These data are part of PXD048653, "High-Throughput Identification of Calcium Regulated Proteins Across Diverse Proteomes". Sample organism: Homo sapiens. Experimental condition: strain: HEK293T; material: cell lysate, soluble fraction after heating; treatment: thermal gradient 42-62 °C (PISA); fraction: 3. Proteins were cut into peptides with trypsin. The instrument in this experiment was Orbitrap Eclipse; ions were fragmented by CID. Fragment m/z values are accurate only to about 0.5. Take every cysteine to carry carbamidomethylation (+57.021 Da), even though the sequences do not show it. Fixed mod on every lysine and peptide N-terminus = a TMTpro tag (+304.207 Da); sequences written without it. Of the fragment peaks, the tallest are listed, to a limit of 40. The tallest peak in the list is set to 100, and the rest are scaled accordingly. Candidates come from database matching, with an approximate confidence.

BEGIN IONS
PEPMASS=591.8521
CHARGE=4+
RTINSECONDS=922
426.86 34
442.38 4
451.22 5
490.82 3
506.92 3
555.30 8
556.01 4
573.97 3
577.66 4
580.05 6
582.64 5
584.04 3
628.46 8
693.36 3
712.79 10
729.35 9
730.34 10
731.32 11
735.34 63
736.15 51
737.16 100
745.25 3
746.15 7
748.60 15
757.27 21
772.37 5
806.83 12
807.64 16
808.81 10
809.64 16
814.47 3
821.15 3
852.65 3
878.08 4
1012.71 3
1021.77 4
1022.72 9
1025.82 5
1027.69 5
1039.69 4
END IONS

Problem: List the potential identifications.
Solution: KDQEGGEEKK (99%)

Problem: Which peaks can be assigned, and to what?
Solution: {"y1": 451.22, "y2++": 442.38, "y3": 1012.71, "y3++": 506.92, "y6++": 628.46, "y8++": 757.27, "y9++": 814.47, "b2": 852.65, "b2++": 426.86, "b3++": 490.82, "b4++": 555.30, "b5++": 584.04}

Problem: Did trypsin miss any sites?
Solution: Total missed: 2 (after K1 and K9).

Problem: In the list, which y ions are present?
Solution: y1, y2, y3, y6, y8 and y9.